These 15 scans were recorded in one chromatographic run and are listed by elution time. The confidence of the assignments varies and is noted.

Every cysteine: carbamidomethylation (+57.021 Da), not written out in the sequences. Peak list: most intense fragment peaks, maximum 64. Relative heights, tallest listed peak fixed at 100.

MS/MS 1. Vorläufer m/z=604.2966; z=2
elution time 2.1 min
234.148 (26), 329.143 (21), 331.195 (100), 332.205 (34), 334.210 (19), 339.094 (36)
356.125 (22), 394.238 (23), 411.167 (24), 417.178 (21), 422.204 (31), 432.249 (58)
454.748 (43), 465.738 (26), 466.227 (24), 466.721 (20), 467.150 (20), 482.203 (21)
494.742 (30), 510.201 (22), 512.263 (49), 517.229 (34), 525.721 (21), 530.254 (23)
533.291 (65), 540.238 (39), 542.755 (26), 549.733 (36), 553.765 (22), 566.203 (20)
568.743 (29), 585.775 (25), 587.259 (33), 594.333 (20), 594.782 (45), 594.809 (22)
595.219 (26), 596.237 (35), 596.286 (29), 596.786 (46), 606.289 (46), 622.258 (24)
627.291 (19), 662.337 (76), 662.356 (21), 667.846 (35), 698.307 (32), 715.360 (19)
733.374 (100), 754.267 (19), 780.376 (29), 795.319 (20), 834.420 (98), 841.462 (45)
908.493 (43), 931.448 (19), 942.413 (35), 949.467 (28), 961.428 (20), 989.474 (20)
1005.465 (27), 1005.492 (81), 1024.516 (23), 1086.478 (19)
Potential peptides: unidentified
Measured neutral mass: 1206.579 Da

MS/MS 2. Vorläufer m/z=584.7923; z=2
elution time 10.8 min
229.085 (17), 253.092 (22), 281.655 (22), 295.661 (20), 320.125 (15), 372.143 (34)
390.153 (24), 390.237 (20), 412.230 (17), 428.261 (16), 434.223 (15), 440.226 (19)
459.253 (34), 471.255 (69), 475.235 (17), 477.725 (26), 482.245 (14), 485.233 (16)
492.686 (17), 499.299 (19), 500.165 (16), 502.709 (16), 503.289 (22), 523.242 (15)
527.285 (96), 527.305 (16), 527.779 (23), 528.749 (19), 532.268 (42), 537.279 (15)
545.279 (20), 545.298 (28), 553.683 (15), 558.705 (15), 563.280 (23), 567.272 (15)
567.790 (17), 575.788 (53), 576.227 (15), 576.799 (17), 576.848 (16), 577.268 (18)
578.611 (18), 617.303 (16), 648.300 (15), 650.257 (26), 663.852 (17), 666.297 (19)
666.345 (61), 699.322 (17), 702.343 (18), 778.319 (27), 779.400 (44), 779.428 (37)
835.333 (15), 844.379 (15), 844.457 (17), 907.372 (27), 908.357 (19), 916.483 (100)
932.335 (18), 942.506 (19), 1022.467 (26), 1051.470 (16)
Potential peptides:
#1 DHHLYLQDK 0.90
Molecular formula: C52H77N15O16
Theoretical neutral mass: 1167.5673 Da
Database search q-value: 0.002
Measured neutral mass: 1167.570 Da
Peak labels: 253.092 (b2); 372.143 (b3-18); 390.153 (b3); 390.237 (int(LYL)); 485.233 (b4-18); 503.289 (y4); 527.285 (y8^2+); 575.788 (precursor-18^2+); 648.300 (b5-18); 666.297 (b5); 666.345 (y5); 779.428 (y6); 916.483 (y7); 1022.467 (b8)

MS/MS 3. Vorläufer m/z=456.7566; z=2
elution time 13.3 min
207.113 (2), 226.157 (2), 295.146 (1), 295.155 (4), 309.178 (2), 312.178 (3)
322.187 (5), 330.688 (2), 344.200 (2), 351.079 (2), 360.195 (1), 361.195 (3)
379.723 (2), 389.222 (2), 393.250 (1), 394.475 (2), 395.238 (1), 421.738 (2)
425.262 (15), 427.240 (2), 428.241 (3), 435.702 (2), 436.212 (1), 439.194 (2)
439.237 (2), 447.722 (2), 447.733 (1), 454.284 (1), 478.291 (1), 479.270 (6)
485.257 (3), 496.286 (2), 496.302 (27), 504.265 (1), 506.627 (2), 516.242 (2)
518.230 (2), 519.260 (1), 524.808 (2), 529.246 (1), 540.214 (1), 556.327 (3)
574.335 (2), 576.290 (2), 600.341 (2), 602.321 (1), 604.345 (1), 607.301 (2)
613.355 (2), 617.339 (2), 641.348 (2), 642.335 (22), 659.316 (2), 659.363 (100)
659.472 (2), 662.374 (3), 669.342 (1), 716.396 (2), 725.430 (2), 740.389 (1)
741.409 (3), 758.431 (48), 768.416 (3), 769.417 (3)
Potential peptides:
#1 GPVYALHR 0.98
Molecular formula: C42H65N13O10
Theoretical neutral mass: 911.4977 Da
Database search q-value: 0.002
Measured neutral mass: 911.499 Da
Peak labels: 226.157 (a3); 295.155 (y2-17); 312.178 (y2); 322.187 (int(ALH)); 360.195 (int(PVY)); 379.723 (y6^2+); 425.262 (y3); 428.241 (y7^2+); 478.291 (y4-18); 479.270 (y4-17); 496.302 (y4); 642.335 (y5-17); 659.363 (y5); 741.409 (y6-17); 758.431 (y6)

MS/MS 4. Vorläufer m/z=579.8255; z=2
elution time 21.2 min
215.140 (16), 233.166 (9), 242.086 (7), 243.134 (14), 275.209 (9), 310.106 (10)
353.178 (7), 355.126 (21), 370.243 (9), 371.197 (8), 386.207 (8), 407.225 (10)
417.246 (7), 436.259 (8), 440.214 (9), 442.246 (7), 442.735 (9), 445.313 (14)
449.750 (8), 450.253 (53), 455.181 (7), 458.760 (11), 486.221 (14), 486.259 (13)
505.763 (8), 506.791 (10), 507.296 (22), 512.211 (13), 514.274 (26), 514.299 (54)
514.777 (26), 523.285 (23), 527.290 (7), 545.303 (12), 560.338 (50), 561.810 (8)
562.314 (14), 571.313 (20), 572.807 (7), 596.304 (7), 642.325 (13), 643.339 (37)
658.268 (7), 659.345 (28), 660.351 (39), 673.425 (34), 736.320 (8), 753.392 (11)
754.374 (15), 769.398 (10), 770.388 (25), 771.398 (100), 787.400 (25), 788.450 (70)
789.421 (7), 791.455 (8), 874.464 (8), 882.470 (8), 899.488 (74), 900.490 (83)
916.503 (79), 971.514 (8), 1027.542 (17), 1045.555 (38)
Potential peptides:
#1 LEQDIDGLKK 0.95
Molecular formula: C50H87N13O18
Theoretical neutral mass: 1157.6292 Da
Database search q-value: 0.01
Measured neutral mass: 1157.636 Da
Peak labels: 215.140 (a2); 243.134 (b2); 275.209 (y2); 353.178 (b3-18); 371.197 (b3); 445.313 (y4); 449.750 (y8-18^2+); 450.253 (y8-17^2+); 458.760 (y8^2+); 486.221 (b4); 514.274 (y9-18^2+); 514.777 (y9-18^2+ iso1); 523.285 (y9^2+); 560.338 (y5); 571.313 (precursor-17^2+); 673.425 (y6); 788.450 (y7); 899.488 (y8-17); 900.490 (y8-17 iso1); 916.503 (y8); 1027.542 (y9-18); 1045.555 (y9)

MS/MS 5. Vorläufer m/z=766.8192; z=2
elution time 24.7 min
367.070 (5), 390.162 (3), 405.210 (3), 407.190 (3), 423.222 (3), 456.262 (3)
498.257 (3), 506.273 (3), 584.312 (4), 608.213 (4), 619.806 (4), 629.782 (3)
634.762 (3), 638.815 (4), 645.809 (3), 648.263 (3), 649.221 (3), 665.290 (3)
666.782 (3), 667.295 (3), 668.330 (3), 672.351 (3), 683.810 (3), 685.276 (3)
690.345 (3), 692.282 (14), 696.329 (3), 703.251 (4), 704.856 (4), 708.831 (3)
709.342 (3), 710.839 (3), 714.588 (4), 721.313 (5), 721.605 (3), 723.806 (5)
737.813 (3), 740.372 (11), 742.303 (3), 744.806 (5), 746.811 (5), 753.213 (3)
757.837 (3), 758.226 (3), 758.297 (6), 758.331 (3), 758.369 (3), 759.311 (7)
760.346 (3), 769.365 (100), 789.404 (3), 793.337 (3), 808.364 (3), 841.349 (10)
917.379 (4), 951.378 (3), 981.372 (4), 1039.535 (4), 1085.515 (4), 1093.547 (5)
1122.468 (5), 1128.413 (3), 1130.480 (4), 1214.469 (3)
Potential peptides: unidentified
Measured neutral mass: 1531.624 Da

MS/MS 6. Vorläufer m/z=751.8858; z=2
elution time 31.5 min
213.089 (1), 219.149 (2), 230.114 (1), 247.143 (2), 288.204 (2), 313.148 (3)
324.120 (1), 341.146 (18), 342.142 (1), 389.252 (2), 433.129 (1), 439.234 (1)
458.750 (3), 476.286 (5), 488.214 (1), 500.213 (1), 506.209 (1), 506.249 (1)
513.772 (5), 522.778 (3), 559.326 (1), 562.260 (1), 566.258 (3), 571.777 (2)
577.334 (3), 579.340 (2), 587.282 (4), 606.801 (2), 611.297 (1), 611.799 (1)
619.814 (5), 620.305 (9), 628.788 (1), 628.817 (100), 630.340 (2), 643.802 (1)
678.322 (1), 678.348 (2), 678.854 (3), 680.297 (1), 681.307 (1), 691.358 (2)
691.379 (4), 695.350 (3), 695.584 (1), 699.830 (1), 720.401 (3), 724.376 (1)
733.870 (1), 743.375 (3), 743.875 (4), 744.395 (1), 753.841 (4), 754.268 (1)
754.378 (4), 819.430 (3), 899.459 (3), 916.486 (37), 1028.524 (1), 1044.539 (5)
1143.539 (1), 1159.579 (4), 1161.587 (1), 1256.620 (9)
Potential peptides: none found
Measured neutral mass: 1501.757 Da

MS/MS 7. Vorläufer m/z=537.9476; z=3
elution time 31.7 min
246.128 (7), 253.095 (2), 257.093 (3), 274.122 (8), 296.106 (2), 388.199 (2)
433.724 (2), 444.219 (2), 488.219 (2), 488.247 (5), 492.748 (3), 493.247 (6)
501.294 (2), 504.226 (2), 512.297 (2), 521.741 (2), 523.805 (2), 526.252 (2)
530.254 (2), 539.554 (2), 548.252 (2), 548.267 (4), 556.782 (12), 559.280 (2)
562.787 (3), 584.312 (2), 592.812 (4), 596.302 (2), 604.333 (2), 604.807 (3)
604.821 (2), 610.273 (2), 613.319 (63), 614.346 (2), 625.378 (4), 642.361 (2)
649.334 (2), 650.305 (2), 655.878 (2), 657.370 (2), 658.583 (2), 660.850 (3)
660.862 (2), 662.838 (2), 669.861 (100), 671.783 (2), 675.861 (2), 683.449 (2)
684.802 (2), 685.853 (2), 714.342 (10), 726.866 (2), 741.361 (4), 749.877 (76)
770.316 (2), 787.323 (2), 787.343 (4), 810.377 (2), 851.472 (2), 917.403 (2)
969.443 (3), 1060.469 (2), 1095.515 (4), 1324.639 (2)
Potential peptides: unidentified
Measured neutral mass: 1610.821 Da

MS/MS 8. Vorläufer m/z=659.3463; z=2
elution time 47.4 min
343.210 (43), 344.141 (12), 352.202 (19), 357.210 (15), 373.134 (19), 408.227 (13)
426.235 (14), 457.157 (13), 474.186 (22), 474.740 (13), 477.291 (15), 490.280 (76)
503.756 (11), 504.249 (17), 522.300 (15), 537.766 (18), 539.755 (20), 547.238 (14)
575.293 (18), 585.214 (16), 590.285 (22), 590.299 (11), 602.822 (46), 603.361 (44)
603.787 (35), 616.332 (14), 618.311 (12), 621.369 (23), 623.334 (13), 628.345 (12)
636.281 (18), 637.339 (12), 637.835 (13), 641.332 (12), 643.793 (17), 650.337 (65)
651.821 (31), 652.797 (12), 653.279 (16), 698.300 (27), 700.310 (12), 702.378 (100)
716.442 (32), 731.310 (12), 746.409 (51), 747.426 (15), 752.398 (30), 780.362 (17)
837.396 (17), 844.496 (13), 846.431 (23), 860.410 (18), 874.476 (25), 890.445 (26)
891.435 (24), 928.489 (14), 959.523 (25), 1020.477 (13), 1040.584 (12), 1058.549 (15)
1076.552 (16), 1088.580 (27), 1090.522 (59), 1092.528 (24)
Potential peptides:
#1 QTEDQLIFPAR 0.98
Molecular formula: C58H92N16O19
Theoretical neutral mass: 1316.6725 Da
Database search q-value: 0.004
Measured neutral mass: 1316.678 Da
Peak labels: 343.210 (y3); 373.134 (int(EDQ)); 457.157 (b4-17); 474.186 (b4); 490.280 (y4); 585.214 (b5-17); 603.361 (y5); 650.337 (precursor-18^2+); 698.300 (b6-17); 716.442 (y6); 844.496 (y7); 959.523 (y8); 1088.580 (y9)

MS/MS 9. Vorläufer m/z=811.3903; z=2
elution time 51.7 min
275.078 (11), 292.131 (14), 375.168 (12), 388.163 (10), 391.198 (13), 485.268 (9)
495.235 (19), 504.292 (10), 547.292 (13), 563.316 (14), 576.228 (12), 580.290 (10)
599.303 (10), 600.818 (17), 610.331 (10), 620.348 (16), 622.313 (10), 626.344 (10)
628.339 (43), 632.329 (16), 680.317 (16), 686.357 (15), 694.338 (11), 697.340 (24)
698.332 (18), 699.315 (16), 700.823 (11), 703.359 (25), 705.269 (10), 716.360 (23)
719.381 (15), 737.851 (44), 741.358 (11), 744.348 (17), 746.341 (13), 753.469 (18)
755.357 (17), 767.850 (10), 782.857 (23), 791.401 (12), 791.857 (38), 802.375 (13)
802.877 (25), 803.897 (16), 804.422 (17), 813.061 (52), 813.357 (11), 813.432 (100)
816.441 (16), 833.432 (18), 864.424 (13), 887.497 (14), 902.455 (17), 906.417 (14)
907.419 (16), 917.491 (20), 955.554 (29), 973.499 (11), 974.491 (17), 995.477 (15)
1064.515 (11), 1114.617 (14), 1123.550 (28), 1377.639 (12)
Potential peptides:
#1 FPTDDETLAEENLK 0.95
Molecular formula: C70H108N16O28
Theoretical neutral mass: 1620.7519 Da
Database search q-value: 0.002
Measured neutral mass: 1620.766 Da
Peak labels: 485.268 (y4-18); 576.228 (b5); 632.329 (y5); 680.317 (y12-18^2+); 703.359 (y6); 705.269 (b6); 737.851 (y13^2+); 802.375 (precursor-18^2+); 802.877 (precursor-17^2+); 816.441 (y7); 917.491 (y8); 1377.639 (y12)

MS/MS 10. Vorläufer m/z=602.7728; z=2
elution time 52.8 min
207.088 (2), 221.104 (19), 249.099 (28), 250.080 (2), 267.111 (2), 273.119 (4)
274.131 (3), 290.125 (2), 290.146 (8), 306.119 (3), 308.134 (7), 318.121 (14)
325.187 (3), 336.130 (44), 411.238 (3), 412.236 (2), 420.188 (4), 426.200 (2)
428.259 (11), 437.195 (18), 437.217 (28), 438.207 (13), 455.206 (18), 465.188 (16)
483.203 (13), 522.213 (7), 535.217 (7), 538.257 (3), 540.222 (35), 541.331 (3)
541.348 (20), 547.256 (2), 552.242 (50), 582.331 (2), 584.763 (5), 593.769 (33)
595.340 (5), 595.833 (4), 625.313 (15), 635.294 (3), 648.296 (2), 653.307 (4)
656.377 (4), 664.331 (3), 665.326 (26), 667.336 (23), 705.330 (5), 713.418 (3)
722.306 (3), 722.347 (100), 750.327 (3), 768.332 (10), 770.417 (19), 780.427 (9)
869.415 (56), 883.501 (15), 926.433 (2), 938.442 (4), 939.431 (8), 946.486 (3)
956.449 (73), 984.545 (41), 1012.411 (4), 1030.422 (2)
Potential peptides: unknown
Measured neutral mass: 1203.531 Da

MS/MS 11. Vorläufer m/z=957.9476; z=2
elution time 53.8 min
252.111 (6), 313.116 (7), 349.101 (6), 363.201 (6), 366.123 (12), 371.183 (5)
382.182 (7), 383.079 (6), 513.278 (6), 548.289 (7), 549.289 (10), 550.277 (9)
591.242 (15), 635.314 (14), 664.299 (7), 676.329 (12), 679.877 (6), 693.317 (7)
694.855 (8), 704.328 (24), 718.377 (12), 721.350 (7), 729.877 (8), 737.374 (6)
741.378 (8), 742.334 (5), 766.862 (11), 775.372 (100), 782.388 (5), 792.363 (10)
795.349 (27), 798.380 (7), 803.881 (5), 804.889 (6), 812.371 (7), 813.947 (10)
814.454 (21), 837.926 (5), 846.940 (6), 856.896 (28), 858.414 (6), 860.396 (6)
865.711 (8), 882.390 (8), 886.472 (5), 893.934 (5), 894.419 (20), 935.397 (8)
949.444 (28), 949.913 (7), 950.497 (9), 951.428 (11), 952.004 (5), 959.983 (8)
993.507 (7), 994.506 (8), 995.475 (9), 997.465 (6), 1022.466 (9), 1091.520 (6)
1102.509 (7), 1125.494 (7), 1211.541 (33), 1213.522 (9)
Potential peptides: unassigned
Measured neutral mass: 1913.881 Da

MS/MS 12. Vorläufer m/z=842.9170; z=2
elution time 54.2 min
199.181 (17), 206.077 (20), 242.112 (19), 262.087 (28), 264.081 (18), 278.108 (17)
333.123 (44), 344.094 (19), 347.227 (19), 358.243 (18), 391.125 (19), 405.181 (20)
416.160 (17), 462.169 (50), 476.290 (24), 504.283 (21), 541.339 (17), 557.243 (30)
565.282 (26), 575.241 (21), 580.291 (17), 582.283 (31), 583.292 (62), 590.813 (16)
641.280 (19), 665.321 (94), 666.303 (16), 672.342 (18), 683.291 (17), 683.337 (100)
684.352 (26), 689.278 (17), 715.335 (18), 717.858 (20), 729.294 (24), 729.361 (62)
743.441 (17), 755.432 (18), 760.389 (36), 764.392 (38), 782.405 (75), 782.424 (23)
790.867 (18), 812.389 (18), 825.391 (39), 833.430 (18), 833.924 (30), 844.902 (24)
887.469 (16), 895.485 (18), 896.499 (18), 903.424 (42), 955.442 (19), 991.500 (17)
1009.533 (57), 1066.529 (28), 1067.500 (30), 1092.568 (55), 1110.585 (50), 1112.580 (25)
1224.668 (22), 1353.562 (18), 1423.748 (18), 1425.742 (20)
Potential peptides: no confident match
Measured neutral mass: 1683.819 Da

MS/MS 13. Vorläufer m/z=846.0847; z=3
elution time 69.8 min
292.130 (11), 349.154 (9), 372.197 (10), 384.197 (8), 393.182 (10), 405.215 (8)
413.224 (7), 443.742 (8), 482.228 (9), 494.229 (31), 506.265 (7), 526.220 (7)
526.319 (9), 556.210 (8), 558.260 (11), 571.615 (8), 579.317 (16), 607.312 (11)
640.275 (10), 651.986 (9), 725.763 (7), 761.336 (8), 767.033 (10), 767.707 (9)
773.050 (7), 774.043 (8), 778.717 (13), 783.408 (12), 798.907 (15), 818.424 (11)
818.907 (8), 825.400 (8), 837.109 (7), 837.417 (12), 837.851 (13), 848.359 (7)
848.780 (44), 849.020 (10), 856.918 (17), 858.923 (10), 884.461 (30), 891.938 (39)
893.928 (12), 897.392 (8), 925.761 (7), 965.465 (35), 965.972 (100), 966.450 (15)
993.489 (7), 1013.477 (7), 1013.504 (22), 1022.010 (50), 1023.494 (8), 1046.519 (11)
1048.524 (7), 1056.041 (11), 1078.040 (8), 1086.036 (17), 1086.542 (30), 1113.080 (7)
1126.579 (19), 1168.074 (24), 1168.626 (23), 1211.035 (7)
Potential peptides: not identified
Measured neutral mass: 2535.232 Da

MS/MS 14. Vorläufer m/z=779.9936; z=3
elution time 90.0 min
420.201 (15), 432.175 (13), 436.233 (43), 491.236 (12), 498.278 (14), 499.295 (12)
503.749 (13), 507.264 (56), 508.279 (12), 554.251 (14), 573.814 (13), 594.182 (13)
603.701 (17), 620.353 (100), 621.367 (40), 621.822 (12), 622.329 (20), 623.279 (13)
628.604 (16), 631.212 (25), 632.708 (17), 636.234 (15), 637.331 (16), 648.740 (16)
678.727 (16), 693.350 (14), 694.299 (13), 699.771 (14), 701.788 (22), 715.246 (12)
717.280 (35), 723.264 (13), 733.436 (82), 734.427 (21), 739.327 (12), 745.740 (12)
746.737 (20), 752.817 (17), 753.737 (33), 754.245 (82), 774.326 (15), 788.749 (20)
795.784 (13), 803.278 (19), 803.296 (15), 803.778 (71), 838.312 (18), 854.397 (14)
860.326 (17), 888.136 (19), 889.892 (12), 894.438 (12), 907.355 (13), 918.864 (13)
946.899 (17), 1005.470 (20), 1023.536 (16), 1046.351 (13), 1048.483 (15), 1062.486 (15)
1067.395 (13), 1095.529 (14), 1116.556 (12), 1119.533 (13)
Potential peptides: no reliable match
Measured neutral mass: 2336.959 Da

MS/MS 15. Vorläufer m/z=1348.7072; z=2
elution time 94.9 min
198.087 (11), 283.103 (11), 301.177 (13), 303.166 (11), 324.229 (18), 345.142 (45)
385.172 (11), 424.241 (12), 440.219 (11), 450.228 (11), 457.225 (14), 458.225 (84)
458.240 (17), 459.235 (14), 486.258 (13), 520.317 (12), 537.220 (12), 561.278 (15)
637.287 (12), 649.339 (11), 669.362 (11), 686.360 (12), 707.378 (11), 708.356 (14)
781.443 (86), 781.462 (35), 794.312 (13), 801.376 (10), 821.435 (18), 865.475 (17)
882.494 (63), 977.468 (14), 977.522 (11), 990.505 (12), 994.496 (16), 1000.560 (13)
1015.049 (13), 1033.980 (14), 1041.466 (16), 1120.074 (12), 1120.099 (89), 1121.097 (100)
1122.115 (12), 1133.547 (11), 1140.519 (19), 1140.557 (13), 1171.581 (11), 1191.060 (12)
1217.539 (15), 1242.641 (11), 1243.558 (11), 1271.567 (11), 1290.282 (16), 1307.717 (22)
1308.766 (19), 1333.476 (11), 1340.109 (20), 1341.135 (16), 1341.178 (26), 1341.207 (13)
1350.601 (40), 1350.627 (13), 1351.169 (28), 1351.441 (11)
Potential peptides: unassigned
Measured neutral mass: 2695.400 Da

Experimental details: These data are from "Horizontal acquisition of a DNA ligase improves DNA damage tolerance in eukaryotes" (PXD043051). The sample under study is from Adineta vaga. Digestion protease: trypsin. Instrument used: timsTOF Pro.